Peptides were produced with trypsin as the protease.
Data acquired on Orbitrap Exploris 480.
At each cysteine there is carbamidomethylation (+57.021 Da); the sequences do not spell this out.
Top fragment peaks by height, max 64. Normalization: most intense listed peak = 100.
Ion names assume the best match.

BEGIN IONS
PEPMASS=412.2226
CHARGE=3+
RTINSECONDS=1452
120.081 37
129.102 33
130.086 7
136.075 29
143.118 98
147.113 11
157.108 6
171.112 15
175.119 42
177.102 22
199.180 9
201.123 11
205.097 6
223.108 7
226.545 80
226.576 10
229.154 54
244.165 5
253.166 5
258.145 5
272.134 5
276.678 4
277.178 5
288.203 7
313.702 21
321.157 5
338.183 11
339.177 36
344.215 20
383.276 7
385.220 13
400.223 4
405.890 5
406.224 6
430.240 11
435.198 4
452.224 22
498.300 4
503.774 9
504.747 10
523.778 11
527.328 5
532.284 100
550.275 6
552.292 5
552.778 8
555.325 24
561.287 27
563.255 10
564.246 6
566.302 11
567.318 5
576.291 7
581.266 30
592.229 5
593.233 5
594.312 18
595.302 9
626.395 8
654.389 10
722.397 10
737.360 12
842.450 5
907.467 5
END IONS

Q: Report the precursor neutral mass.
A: 1233.646 Da, found by subtracting 1.00728 from the m/z and multiplying the difference by 3.

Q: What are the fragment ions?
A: 175.12: y1 | 581.27: y4 | 136.08: immonium Y | 561.29: y9++ | 555.33: b5 | 452.22: y3 | 385.22: internal-IRD | 737.36: y6 | 338.18: y2 | 654.39: b6 | 504.75: y8++ | 563.26: y4-H2O | 199.18: a2 | 552.78: y9-NH3++ | 626.40: a6 | 383.28: b3 | 157.11: y1-H2O | 564.25: y4-NH3 | 406.22: p-H2O+++ | 321.16: y2-NH3 | 527.33: a5 | 498.30: b4 | 435.20: y3-NH3

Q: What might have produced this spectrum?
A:
1. IIRDGVENYR	0.99